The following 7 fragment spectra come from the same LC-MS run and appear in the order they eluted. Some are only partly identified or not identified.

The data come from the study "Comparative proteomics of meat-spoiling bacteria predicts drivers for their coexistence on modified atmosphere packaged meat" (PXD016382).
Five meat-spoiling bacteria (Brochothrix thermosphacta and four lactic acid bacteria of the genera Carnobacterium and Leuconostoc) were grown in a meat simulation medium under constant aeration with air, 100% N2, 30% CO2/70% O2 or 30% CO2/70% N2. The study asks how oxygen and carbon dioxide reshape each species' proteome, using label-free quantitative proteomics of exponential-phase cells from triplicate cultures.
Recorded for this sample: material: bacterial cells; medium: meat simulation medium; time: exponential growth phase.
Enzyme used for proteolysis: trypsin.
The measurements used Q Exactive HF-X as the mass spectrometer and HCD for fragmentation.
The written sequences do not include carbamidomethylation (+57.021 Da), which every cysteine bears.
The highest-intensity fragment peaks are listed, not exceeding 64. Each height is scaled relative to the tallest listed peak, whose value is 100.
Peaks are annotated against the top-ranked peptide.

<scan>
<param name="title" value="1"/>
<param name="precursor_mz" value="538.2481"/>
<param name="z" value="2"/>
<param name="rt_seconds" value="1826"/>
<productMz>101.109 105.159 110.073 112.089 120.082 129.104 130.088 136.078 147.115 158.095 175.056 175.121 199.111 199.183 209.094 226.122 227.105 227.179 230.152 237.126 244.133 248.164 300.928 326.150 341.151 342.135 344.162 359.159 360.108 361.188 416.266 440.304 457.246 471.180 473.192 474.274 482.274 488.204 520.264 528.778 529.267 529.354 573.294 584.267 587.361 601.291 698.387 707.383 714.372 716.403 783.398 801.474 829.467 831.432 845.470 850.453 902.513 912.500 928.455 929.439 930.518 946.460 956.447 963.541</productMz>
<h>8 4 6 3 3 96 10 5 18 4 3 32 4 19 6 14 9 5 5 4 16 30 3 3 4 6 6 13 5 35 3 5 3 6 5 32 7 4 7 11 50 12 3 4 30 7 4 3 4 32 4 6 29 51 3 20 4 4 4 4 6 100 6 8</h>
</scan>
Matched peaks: no assignments
Candidates, best first: not identified

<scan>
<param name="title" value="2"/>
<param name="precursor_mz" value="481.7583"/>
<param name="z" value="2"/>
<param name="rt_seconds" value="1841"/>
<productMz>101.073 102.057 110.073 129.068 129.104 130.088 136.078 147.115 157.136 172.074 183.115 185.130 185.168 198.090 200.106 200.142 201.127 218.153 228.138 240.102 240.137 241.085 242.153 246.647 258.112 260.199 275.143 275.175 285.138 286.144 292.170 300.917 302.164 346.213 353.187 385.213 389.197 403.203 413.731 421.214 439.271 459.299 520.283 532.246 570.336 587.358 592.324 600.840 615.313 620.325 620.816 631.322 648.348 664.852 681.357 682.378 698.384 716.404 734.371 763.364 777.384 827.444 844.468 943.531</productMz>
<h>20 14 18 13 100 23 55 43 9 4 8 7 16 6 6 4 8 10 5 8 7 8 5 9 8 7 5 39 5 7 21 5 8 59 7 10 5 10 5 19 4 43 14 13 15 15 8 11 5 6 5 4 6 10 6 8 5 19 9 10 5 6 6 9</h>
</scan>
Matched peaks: no assignments
Candidates, best first: no reliable match

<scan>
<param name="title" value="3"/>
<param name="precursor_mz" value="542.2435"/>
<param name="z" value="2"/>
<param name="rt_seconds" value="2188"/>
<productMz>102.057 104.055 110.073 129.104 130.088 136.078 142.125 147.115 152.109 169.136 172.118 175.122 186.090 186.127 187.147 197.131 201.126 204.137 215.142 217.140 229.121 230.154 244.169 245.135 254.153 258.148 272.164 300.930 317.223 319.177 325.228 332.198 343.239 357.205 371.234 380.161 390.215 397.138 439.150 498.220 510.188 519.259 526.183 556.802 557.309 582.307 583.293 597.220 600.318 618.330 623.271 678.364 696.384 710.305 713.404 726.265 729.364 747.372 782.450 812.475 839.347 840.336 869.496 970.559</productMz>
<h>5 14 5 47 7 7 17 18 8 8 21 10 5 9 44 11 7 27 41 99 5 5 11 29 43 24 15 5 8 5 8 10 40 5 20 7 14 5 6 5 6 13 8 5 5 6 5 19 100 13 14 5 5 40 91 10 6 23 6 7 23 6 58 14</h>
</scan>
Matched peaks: no assignments
Candidates, best first: unknown

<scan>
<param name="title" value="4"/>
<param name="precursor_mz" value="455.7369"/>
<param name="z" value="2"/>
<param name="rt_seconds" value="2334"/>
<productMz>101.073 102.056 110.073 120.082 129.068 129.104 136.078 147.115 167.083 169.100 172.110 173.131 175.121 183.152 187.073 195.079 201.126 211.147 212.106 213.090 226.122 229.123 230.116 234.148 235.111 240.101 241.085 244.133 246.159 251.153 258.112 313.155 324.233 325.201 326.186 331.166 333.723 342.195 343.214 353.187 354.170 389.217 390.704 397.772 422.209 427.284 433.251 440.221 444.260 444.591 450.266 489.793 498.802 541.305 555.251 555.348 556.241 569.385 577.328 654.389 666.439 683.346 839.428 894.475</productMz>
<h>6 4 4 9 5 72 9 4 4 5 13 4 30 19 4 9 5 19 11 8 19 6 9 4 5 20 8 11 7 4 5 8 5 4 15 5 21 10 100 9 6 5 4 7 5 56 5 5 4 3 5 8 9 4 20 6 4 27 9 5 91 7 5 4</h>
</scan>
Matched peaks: 147.115 y(1); 234.148 y(2); 839.428 y(7); 102.056 imm E; 120.082 imm F
Candidates, best first:
- AFSEELSK, 30%

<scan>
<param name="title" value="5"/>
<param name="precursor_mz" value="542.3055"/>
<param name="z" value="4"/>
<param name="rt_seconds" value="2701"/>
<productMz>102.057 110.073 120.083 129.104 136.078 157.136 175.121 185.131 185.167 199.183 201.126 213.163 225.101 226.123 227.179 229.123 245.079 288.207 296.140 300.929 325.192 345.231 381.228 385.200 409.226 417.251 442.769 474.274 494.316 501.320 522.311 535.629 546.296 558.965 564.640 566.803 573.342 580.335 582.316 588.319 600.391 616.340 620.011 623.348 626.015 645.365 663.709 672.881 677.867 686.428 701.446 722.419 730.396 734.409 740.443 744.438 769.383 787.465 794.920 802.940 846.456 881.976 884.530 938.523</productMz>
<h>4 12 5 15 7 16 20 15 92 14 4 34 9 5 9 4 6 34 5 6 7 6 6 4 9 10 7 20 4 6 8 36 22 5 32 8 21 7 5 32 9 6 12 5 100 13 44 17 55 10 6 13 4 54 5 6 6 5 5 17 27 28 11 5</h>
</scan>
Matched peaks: no assignments
Candidates, best first: unassigned

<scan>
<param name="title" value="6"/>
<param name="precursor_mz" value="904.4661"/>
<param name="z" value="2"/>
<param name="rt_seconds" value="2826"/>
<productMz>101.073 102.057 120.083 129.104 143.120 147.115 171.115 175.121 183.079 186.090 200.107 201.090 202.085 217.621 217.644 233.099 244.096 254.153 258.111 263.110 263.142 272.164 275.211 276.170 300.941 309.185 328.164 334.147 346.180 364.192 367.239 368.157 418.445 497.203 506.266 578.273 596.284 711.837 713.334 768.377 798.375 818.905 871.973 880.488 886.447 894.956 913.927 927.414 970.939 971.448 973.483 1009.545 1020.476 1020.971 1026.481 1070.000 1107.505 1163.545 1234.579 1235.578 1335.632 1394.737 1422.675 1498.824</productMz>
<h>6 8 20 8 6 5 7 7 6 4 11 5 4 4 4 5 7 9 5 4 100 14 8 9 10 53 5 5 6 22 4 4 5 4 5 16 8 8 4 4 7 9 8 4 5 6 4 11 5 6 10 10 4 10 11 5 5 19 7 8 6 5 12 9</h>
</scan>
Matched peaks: no assignments
Candidates, best first: unidentified

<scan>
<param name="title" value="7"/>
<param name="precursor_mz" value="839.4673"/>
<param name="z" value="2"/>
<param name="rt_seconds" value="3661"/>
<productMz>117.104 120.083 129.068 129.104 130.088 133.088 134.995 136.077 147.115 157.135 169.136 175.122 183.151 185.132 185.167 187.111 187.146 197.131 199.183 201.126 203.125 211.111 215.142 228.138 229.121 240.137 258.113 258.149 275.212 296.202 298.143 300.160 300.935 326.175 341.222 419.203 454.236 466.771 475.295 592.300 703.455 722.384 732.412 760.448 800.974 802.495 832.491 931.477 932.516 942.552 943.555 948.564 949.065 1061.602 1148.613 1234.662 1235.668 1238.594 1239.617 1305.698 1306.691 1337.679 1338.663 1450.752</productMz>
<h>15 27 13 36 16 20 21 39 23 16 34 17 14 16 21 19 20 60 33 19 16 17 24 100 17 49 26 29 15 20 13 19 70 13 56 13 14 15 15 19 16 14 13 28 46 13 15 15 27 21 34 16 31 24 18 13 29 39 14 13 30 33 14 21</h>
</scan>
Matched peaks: no assignments
Candidates, best first: no reliable match